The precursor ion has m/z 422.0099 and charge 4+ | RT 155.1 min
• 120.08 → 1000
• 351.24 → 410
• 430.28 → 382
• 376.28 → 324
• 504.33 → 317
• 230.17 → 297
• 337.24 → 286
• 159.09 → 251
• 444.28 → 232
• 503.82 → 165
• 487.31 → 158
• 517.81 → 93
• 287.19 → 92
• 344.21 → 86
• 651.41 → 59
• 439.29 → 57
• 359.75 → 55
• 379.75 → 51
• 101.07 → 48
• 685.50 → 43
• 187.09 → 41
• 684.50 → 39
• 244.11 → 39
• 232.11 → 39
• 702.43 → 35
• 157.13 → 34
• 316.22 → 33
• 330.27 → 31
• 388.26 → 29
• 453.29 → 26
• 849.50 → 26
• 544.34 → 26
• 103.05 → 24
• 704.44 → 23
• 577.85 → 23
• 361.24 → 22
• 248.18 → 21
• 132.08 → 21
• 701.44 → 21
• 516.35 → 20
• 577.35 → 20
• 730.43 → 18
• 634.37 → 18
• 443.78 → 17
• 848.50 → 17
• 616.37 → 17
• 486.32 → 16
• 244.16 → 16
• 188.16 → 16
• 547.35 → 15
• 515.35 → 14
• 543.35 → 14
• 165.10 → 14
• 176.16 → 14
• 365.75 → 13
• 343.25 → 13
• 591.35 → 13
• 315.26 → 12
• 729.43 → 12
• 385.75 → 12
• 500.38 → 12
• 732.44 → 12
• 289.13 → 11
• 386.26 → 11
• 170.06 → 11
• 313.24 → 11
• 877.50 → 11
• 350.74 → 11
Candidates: {"[+229.1629]-NK[+229.1629]WFFQK[+229.1629]": 0.99}
Modified residues: a TMT 6/10/11-plex tag on the N-terminus, a TMT 6/10/11-plex tag on K2 and a TMT 6/10/11-plex tag on K7 | Elemental formula: C74[13C]12H128N15[15N]3O16 | Calculated monoisotopic mass: 1684.0069 Da | Bonds covered: 6 of 6 | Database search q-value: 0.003 | Neutral mass: 1684.010 Da | Residues whose order the peaks leave open: none
Fragment annotation: 101.07 imm(Q); 120.08 imm(F); 159.09 imm(W); 230.17 whole tag; 244.16 y2-NH3(2+); 316.22 a1; 344.21 b1; 351.24 b2(2+); 376.28 y1; 444.28 b3(2+); 486.32 y2-H2O; 487.31 y2-NH3; 504.33 y2; 516.35 int K[+229.1629]W-CO; 517.81 b4(2+); 544.34 int K[+229.1629]W; 591.35 b5(2+); 634.37 y3-NH3; 651.41 y3

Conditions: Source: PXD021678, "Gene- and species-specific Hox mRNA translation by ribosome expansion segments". The sample comes from Mus musculus. Sample details: strain: C3H/10T1/2; material: cell lysate; extract: 4xS1m aptamer RNA pulldown, RNase A eluate. The digest was prepared with trypsin. Mass spectrometer LTQ Orbitrap Elite, fragmentation HCD.